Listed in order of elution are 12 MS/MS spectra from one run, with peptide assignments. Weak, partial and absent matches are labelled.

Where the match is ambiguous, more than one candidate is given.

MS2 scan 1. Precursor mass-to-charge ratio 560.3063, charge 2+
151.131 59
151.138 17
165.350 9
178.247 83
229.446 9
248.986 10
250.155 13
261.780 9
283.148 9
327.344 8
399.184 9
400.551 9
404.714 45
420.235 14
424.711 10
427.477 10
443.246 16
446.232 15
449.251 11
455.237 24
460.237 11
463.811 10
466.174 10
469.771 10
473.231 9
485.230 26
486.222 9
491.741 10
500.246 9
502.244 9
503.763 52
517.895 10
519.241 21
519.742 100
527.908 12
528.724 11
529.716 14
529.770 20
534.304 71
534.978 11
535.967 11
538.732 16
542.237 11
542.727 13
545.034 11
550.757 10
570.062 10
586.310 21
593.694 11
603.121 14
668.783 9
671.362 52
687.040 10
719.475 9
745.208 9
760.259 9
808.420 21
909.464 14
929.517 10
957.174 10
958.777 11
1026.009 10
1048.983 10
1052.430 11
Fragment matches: 534.304 y4; 671.362 y5; 808.420 y6; 404.714 y6++; 909.464 y7; 455.237 y7++; 503.763 y8++; 449.251 b4; 586.310 b5; 420.235 b7++; 469.771 b8++; 446.232 y7-H2O++
Rank 1: IPTHHPRVY
Probability correct: 99%
Not ruled out: -
Calculated monoisotopic mass: 1118.5985 Da | Matched intensity: 30% | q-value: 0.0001 | Species: Homo sapiens

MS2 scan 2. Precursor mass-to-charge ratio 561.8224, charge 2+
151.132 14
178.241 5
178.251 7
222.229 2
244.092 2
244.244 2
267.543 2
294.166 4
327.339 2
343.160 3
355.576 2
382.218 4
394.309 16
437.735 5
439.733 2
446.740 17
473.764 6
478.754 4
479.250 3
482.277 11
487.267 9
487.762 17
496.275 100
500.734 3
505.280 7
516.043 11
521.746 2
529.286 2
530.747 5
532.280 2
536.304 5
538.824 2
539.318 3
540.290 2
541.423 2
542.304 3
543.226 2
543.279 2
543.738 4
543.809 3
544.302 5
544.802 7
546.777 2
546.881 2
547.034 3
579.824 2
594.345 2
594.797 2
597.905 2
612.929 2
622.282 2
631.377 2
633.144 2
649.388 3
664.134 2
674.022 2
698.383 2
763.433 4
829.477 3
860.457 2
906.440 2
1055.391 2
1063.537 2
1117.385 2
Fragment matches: 829.477 y7; 294.166 b2; 536.304 b4; 649.388 b5; 763.433 b6; 382.218 b6++; 446.740 b7++; 496.275 b8++; 631.377 b5-H2O; 437.735 b7-H2O++; 487.267 b8-H2O++; 487.762 b8-NH3++; 244.092 NE internal; 343.160 NEV internal
Rank 1: HRNKINEVL
Probability correct: 99%
Not ruled out: -
Calculated monoisotopic mass: 1121.6305 Da | Matched intensity: 50% | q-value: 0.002 | Species: Homo sapiens

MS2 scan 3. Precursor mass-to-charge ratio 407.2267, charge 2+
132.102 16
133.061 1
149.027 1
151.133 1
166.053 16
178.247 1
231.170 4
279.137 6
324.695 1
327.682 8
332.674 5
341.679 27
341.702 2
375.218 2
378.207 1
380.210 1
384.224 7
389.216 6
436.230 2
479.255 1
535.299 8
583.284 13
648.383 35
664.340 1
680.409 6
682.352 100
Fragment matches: 132.102 y1; 231.170 y2; 583.284 b6; 682.352 b7; 341.679 b7++; 664.340 b7-H2O; 332.674 b7-H2O++
Rank 1: THSVSAVL
Probability correct: 90%
Not ruled out: -
Calculated monoisotopic mass: 812.4392 Da | Matched intensity: 61% | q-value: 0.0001 | Species: Homo sapiens

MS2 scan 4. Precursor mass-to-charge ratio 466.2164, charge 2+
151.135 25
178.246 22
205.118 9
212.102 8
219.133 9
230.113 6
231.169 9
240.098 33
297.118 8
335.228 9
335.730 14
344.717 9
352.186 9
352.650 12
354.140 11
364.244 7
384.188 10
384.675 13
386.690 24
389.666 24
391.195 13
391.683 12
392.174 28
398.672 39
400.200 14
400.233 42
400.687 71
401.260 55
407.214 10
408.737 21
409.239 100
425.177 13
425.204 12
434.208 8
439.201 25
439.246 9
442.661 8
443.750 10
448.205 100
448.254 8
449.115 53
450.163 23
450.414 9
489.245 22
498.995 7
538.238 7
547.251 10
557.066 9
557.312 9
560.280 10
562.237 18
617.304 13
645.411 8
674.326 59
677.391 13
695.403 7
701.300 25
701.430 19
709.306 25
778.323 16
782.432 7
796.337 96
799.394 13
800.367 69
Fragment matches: 205.118 y2; 352.186 y3; 489.245 y4; 560.280 y5; 617.304 y6; 674.326 y7; 240.098 b2-H2O; 297.118 b3-H2O; 354.140 b4-H2O; 425.177 b5-H2O; 562.237 b6-H2O; 709.306 b7-H2O; 796.337 b8-H2O; 398.672 b8-H2O++; 230.113 a2
Rank 1: EQGGAHFSV
Probability correct: 99%
Not ruled out: -
Calculated monoisotopic mass: 930.4195 Da | Matched intensity: 26% | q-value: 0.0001 | Species: Homo sapiens

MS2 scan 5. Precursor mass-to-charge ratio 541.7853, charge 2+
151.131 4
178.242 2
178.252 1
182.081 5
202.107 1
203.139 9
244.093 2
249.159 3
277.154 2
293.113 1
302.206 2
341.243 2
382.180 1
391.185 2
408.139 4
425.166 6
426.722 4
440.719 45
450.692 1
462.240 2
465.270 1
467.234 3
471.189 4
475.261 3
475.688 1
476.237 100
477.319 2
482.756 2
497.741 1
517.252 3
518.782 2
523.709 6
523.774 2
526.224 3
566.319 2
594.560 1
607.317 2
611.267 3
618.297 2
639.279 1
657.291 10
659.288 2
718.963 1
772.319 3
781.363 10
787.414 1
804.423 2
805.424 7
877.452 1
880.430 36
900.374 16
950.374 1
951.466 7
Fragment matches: 203.139 y2; 302.206 y3; 465.270 y4; 566.319 y5; 517.252 b4; 618.297 b5; 781.363 b6; 391.185 b6++; 880.430 b7; 440.719 b7++; 951.466 b8; 476.237 b8++; 382.180 b6-H2O++; 467.234 b8-H2O++
Rank 1: HHEITYVAL
Probability correct: 99%
Not ruled out: -
Calculated monoisotopic mass: 1081.5556 Da | Matched intensity: 65% | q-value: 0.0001 | Species: Homo sapiens
Another precursor seems to contribute: M[+15.9949]PPESVDQY, charge 2, m/z 541.23; its peaks: 182.081 y1; 425.166 y3; 471.189 b4; 611.267 y5; 657.291 b6; 772.319 b7; 900.374 b8

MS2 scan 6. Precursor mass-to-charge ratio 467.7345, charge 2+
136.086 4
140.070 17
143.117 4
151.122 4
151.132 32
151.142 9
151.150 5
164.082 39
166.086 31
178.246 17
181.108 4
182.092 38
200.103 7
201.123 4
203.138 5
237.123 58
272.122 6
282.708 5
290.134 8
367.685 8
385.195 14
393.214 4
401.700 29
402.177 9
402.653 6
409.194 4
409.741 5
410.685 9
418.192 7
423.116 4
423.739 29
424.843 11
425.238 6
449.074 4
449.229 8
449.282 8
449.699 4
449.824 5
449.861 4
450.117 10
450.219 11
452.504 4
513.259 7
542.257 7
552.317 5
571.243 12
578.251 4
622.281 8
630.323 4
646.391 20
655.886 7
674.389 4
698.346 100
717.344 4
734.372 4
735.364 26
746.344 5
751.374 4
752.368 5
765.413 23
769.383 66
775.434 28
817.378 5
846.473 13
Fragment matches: 166.086 y1; 237.123 y2; 393.214 y4; 542.257 b5; 698.346 b7; 769.383 b8; 751.374 b8-H2O
Rank 1: TPSQQGVAF
Probability correct: 85%
Not ruled out: SSAAQPGVAF (confidence 5%)
More than one peptide fits the precursor and some of the fragments.
Calculated monoisotopic mass: 933.4556 Da | Matched intensity: 31% | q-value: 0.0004 | Species: Homo sapiens

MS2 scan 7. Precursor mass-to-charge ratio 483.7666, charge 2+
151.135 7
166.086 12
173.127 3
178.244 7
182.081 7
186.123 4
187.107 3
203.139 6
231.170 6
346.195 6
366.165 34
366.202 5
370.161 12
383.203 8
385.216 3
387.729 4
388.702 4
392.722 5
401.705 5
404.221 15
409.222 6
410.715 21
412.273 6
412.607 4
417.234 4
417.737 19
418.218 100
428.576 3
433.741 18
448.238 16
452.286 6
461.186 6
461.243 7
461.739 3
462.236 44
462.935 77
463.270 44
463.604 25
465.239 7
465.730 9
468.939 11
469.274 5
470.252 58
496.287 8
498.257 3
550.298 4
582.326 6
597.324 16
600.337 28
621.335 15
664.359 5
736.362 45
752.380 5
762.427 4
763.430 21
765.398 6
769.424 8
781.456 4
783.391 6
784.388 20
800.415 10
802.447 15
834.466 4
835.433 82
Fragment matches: 231.170 y2; 346.195 y3; 417.234 y4; 550.298 b5; 621.335 b6; 736.362 b7; 835.433 b8; 418.218 b8++
Rank 1: VHAELADVL
Probability correct: 55%
Not ruled out: DHLLAADVL (confidence 20%)
More than one peptide fits the precursor and some of the fragments.

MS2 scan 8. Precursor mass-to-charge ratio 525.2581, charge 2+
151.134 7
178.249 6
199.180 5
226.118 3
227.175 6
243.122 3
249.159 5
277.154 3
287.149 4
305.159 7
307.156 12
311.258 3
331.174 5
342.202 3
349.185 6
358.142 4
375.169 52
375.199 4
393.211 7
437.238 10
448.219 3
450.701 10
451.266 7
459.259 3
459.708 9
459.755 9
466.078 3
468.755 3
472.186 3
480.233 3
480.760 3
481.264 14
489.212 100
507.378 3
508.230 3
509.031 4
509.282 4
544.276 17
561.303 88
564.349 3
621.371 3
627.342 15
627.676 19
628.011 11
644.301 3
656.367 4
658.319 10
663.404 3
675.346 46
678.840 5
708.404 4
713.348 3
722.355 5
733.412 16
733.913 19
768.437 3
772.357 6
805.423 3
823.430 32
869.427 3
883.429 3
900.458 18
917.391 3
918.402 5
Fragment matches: 375.169 y3; 489.212 y4; 277.154 b2; 448.219 b4; 561.303 b5; 675.346 b6; 900.458 b8; 358.142 y3-NH3; 472.186 y4-NH3; 544.276 b5-NH3; 658.319 b6-NH3; 883.429 b8-NH3; 249.159 a2; 226.118 PQ internal
Rank 1: YLGNINPQM
Probability correct: 99%
Not ruled out: -
Calculated monoisotopic mass: 1048.5012 Da | Matched intensity: 51% | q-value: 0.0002 | Species: Homo sapiens
Another precursor seems to contribute: ILDSGIYRI, charge 2, m/z 525.30; its peaks: 227.175 b2; 342.202 b3; 451.266 y3; 564.349 y4; 621.371 y5; 708.404 y6; 823.430 y7

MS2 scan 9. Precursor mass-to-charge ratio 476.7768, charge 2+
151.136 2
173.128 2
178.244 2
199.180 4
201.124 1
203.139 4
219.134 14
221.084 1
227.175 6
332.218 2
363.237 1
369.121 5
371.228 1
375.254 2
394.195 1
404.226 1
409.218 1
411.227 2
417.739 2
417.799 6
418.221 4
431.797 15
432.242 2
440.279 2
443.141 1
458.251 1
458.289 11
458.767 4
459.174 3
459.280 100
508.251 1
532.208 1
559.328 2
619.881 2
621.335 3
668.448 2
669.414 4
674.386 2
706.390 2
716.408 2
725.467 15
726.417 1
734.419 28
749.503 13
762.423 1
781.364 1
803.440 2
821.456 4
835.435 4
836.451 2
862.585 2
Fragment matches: 219.134 y2; 332.218 y3; 508.251 b4; 621.335 b5; 734.419 b6; 821.456 b7; 411.227 b7++; 201.124 y2-H2O; 669.414 y6-NH3; 716.408 b6-H2O; 803.440 b7-H2O
Rank 1: EHLQLISL
Probability correct: 95%
Not ruled out: -
Calculated monoisotopic mass: 951.5389 Da | Matched intensity: 21% | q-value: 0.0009 | Species: Homo sapiens
Another precursor seems to contribute: LLGPRLVLA, charge 2, m/z 476.32; its peaks: 203.139 y2; 227.175 b2; 668.448 y6; 725.467 y7; 749.503 b7; 862.585 b8

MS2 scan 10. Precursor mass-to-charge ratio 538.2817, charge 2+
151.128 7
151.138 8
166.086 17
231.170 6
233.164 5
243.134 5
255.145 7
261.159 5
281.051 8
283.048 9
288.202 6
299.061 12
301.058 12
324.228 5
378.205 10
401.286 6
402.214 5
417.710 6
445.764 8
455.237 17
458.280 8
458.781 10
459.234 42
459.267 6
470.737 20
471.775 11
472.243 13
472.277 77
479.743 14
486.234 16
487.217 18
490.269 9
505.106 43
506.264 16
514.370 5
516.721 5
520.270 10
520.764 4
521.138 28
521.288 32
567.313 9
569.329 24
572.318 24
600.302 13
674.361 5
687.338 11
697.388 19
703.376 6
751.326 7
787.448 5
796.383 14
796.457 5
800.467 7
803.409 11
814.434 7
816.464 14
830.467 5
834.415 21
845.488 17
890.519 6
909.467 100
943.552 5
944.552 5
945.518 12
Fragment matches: 255.145 y2; 402.214 y3; 459.234 y4; 572.318 y5; 687.338 y6; 834.415 y7; 417.710 y7++; 479.743 b8++; 486.234 b4-H2O; 487.217 b4-NH3; 600.302 b5-NH3; 803.409 b7-H2O; 470.737 b8-H2O++; 455.237 LGFH internal
Rank 1: QLFDLGFHV
Probability correct: 99%
Not ruled out: -
Calculated monoisotopic mass: 1074.5498 Da | Matched intensity: 25% | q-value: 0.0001 | Species: Homo sapiens

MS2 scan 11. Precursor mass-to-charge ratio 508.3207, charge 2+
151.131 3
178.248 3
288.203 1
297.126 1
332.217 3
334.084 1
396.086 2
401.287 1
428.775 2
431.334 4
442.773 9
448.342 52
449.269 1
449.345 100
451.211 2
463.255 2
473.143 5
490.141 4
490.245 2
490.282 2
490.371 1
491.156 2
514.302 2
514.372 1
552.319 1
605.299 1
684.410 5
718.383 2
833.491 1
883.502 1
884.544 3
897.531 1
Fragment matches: 288.203 y2; 401.287 y3; 514.372 y4; 884.544 b8; 442.773 b8++
Rank 1: SLMGILLRI
Probability correct: 90%
Not ruled out: -
Calculated monoisotopic mass: 1014.6260 Da | Matched intensity: 7% | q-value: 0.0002 | Species: Homo sapiens

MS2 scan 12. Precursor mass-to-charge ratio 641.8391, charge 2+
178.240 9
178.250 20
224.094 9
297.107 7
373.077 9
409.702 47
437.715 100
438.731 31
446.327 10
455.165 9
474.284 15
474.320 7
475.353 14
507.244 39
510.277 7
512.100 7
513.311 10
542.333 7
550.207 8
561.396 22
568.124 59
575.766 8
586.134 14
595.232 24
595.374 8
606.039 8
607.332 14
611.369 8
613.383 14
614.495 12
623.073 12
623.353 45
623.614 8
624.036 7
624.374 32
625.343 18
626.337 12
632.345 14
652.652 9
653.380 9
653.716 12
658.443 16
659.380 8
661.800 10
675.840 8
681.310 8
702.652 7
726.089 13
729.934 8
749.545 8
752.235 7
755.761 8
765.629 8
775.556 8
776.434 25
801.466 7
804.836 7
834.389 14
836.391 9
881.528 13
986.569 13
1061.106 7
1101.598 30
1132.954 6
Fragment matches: 297.107 y2; 507.244 y4; 542.333 b5; 776.434 b7; 986.569 b9; 1101.598 b10
Rank 1: FPAILSFPLDY
Probability correct: 90%
Not ruled out: -
Calculated monoisotopic mass: 1281.6645 Da | Matched intensity: 12% | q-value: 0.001 | Species: Homo sapiens

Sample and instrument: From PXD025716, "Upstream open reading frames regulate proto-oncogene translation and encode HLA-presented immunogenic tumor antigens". The specimen is from Homo sapiens. Experimental condition: material: CD34-enriched hematopoietic progenitor cells from mobilized blood; clinical group: benign (no hematological malignancy); extract: HLA class I peptides (W6/32 immunoaffinity); method: nano-LC-MS/MS, Orbitrap Fusion Lumos, CID, positive. Undigested sample; no protease applied. Fragmentation mode: CID.